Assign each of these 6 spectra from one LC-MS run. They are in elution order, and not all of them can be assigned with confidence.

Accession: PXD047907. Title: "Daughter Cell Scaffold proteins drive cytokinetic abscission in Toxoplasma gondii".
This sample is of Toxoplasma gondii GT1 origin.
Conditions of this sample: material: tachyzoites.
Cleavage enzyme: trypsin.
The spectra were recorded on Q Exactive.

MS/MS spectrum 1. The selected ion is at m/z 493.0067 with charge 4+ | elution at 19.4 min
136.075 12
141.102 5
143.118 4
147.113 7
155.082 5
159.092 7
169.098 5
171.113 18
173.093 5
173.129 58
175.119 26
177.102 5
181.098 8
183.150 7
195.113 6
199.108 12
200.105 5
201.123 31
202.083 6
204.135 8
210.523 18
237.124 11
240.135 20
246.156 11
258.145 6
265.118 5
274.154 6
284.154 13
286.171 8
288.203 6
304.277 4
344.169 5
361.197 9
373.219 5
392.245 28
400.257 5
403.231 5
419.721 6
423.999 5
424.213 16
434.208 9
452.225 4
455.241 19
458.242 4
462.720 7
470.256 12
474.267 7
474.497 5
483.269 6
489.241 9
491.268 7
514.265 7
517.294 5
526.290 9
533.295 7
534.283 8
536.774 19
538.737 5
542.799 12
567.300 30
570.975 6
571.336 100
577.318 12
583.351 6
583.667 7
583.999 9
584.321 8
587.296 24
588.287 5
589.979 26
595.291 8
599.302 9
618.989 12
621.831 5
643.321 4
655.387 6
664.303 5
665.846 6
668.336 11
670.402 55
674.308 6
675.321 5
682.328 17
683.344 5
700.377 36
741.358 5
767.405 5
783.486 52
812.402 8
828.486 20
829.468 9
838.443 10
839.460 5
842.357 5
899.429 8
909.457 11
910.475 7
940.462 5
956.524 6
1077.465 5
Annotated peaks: 175.119 is y1 +R | 361.197 is y2 +W | 571.336 is y4 +PL | 286.171 is y4++ | 700.377 is y5 +E | 956.524 is y7 +QK | 542.799 is y9++ +GA | 621.831 is y11++ +SA | 570.975 is y16+++ | 589.979 is y17+++ +G | 618.989 is y18+++ +S | 202.083 is b3 +GGS | 344.169 is y2-NH3 | 683.344 is y5-NH3 | 470.256 is y7-NH3++ | 534.283 is y9-NH3++ | 434.208 is b11-H2O++ | 462.720 is b12-H2O++ | 200.105 is int(AGA) | 159.092 is imm W
Best hit: GGSGGRPASSAGAQKEPLWR
Match confidence: 0.98
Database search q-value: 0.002
Protein: RNA recognition motif-containing protein (TGGT1_265250, S7UGW5)

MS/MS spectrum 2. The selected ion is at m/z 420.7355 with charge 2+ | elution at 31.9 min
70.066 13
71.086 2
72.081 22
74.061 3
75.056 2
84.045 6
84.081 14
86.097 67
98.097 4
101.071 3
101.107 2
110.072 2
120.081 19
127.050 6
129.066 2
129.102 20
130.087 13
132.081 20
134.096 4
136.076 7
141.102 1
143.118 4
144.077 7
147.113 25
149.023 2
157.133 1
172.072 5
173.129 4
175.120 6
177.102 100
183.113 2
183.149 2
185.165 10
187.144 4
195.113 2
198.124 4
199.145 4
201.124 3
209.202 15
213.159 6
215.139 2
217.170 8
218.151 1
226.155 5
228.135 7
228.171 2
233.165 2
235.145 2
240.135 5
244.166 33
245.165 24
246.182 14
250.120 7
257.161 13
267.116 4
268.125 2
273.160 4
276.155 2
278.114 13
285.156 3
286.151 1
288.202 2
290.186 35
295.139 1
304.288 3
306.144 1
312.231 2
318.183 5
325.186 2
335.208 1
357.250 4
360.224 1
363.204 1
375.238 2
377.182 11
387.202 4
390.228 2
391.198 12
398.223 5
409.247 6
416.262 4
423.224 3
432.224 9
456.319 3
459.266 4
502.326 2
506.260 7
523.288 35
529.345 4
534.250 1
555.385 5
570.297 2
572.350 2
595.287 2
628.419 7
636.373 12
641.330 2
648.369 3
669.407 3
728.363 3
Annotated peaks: no assignments
Best hit: unassigned

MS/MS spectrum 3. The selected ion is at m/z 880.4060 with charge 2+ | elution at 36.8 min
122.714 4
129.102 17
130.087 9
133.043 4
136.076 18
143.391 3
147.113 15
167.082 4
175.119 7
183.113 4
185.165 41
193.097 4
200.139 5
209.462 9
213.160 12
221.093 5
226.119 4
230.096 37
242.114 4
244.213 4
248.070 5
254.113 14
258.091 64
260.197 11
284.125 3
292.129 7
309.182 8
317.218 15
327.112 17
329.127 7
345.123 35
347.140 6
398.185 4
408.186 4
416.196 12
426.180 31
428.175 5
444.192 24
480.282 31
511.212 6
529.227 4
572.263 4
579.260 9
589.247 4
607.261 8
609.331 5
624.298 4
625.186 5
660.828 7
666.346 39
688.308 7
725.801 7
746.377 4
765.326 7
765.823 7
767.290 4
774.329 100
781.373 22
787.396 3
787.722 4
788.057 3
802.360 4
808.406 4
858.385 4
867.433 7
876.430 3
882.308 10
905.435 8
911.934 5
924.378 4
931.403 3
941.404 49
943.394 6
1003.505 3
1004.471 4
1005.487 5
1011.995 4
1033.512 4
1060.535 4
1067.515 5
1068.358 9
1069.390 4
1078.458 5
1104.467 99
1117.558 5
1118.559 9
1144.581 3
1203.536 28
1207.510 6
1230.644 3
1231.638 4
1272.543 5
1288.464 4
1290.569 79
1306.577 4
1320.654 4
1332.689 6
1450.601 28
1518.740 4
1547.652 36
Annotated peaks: no assignments
Best hit: no reliable match

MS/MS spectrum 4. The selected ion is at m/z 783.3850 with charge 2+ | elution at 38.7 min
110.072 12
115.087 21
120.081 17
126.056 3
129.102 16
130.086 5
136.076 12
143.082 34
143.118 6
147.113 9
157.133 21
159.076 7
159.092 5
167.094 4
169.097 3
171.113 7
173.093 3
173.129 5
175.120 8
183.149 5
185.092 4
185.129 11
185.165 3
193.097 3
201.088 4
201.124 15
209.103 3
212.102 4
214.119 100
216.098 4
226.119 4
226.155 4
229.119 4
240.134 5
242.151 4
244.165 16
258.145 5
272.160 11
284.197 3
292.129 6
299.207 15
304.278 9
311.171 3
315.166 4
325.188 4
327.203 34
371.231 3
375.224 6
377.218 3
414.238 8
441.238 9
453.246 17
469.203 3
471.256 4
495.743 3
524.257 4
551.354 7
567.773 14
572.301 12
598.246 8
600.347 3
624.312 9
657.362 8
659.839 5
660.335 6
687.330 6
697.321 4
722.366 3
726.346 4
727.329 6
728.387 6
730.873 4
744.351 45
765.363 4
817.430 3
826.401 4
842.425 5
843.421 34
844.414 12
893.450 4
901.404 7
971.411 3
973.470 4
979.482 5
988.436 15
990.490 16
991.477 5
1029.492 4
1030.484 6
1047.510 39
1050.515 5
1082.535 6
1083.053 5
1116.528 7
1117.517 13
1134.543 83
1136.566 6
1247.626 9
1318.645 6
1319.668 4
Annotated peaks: no assignments
Best hit: none found

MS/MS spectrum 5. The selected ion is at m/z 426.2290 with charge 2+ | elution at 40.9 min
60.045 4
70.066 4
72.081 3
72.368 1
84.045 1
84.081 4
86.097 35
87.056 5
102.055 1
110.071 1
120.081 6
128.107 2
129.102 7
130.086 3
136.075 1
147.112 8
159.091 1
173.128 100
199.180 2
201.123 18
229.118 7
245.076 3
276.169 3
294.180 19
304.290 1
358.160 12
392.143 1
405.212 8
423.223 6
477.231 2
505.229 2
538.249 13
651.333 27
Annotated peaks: 147.112 is y1 +K | 294.180 is y2 +F | 423.223 is y3 +E | 538.249 is y4 +D | 651.333 is y5 +L | 201.123 is b2 +SL | 129.102 is y1-H2O | 130.086 is y1-NH3 | 276.169 is y2-H2O | 405.212 is y3-H2O | 60.045 is a1 | 173.128 is a2 | 229.118 is int(LD) | 245.076 is int(DE) | 358.160 is int(LDE) | 392.143 is int(DEF) | 505.229 is int(LDEF) | 84.045 is imm E-H2O | 84.081 is imm K-NH3 | 86.097 is imm L/I | 102.055 is imm E | 120.081 is imm F
Best hit: SLLDEFK
Match confidence: 0.90
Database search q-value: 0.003
Protein: Developmentally-regulated GTP-binding protein 1 (TGGT1_244310, A0A125YSF1)

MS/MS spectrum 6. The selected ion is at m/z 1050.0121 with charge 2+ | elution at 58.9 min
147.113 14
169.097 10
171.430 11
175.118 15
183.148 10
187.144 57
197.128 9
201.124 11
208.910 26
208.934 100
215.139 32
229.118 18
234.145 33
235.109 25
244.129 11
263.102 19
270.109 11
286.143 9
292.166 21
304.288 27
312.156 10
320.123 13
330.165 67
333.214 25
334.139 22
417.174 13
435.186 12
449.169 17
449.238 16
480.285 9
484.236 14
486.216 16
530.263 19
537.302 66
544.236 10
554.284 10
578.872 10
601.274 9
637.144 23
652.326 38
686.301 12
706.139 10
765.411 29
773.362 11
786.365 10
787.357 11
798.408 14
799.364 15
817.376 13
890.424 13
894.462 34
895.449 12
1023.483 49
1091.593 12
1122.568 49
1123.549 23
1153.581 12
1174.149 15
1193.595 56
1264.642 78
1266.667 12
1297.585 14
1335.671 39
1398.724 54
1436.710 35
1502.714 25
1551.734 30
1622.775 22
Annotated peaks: no assignments
Best hit: not identified